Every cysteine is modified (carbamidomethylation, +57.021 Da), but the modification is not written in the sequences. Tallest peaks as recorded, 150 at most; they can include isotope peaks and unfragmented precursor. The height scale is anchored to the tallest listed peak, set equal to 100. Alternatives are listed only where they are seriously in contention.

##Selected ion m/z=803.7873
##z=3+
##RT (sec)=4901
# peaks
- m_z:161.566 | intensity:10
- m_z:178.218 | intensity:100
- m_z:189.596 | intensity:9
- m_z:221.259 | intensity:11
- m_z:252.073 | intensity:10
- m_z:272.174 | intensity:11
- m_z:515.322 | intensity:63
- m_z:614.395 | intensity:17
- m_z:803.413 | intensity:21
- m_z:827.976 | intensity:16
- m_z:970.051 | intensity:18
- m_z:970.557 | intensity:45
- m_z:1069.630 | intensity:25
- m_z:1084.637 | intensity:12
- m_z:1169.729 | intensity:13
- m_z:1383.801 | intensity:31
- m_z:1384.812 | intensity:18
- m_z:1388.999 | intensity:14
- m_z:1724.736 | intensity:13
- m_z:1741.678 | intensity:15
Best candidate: GGVSAVAGGVTAVGSAVVNK(+114.04)VPLTGK
Confidence in the match: very likely, 90%
Alternative assignments: none in contention
PTMs: a diglycine remnant of ubiquitin on K20 | Formula: C104H181N31O34 | Precursor error: +0.6 ppm | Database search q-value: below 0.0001 | Protein match: Transmembrane protein 263 (TMEM263, Q8WUH6) | Residues: 85-110 | Organism: Homo sapiens
Fragment matches:
  515.322 y5
  970.557 y8
  1383.801 y13
  1069.630 y9
  1384.812 y13 iso1
  970.051 y20²⁺
  614.395 y6
  827.976 y16²⁺

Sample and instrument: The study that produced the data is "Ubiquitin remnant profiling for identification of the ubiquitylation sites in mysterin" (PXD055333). Origin (species): Homo sapiens. Recorded for this sample: strain: HEK293T; material: cells; extract: K-ε-GG ubiquitin remnant peptide enrichment. Proteins were proteolysed with trypsin. Precursors were fragmented using HCD; instrument: Orbitrap Fusion Lumos.